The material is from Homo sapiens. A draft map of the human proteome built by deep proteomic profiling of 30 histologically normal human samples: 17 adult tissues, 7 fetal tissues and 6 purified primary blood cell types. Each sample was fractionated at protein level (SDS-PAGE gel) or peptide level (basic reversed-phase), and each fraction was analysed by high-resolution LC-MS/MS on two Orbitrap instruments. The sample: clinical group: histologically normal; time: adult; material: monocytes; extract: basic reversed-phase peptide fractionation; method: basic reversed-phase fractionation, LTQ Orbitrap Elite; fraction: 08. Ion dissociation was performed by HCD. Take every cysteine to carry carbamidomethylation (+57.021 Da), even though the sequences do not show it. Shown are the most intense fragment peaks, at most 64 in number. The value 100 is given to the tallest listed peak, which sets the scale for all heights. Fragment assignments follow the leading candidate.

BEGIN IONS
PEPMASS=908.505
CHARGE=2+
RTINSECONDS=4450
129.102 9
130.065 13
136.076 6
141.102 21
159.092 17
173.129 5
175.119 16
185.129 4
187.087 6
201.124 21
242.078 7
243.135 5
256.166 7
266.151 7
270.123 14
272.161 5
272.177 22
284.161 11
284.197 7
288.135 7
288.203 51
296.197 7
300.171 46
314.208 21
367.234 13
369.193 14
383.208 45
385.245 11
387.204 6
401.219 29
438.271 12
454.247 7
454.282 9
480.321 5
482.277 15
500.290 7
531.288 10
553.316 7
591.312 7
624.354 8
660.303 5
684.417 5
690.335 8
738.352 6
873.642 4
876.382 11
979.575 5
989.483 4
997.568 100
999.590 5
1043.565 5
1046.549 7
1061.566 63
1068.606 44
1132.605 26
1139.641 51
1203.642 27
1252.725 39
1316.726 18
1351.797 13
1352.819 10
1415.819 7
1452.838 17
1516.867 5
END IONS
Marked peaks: y1 = 175.119 | y2 = 288.203 | y5 = 591.312 | y6 = 738.352 | y9 = 1061.566 | y9++ = 531.288 | y10 = 1132.605 | y11 = 1203.642 | y12 = 1316.726 | b2 = 300.171 | b3 = 401.219 | b4 = 500.290 | b6 = 684.417 | y9-CH4SO = 997.568 | y9-H2O = 1043.565 | y10-CH4SO = 1068.606 | y11-CH4SO = 1139.641 | y12-CH4SO = 1252.725 | y13-CH4SO = 1351.797 | y14-CH4SO = 1452.838 | b3-H2O = 383.208 | b4-H2O = 482.277 | a2 = 272.177 | int TV-CO = 173.129 | int LA = 185.129 | int TV = 201.124 | int LAA = 256.166 | int WT-H2O = 270.123 | int VLA = 284.197 | int WT = 288.135 | int TVL-H2O = 296.197 | int TVL = 314.208 | int WTV-H2O = 369.193 | int TVLA = 385.245 | int WTV = 387.204 | imm. W = 159.092
What it could be:
#1 LWTVLAAPLLM[Oxidation]STDLR | 0.99
Mods: oxidation on M11
Intensity explained: 78%
Cleavages seen: 10 of 15
Protein: Alpha-N-acetylgalactosaminidase (NAGA, P17050)
Order taken from the database: L1-W2, P8-L10, S12-D14